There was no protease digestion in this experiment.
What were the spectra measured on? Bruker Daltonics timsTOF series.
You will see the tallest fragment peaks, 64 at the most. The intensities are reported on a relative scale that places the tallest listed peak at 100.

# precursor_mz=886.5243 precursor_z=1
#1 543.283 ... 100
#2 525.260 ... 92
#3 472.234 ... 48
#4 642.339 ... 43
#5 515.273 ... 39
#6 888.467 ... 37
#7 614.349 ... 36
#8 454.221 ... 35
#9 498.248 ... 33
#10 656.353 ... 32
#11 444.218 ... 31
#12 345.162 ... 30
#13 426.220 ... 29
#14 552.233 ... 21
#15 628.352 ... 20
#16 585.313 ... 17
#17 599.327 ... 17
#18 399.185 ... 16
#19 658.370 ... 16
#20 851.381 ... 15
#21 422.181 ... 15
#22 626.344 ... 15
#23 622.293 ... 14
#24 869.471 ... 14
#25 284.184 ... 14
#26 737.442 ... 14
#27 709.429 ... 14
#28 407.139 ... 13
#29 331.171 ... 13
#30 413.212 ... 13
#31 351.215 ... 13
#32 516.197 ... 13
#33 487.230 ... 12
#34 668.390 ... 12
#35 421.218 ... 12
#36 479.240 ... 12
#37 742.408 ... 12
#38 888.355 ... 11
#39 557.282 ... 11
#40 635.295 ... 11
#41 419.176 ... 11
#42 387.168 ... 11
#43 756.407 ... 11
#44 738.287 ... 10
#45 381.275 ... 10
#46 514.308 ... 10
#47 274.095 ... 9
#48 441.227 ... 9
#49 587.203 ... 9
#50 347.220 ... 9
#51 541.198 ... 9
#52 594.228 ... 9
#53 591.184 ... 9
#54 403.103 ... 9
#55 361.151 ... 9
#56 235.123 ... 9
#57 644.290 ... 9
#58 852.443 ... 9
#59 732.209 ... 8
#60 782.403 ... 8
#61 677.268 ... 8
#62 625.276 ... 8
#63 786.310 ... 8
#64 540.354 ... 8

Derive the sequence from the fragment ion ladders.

The precursor at m/z 886.5243 with charge 1+ has a neutral mass of 885.517 Da.

Stepping through the b ions from the N-terminus, beginning from a proton (1.007):
b? 274.095: +273.088 = a gap of unknown composition
b? 472.234: +198.139 = possibly V + V
b? 543.283: +71.049 = A
b? 642.339: +99.056 = V
Last b ion to MH+ minus water: 226.17 = possibly L/I + L/I

Combined: <gap 273.088><gap 198.139>AV<gap 226.17>. These steps give only the mass of each gap.

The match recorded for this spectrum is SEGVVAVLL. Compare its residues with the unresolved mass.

The gap of 273.088 is SEG, calculated 273.096.
The gap of 198.139 is VV, calculated 198.137.
The gap of 226.17 is LL, calculated 226.168.
Whole peptide: calculated 885.517 Da, measured 885.517.

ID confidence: very high
Assignments: b6 (543.28), b6-H2O (525.26), b5 (472.23), b7 (642.34), a7 (614.35), b5-H2O (454.22), precursor-NH3 (869.47), b8-H2O (737.44), b3 (274.10)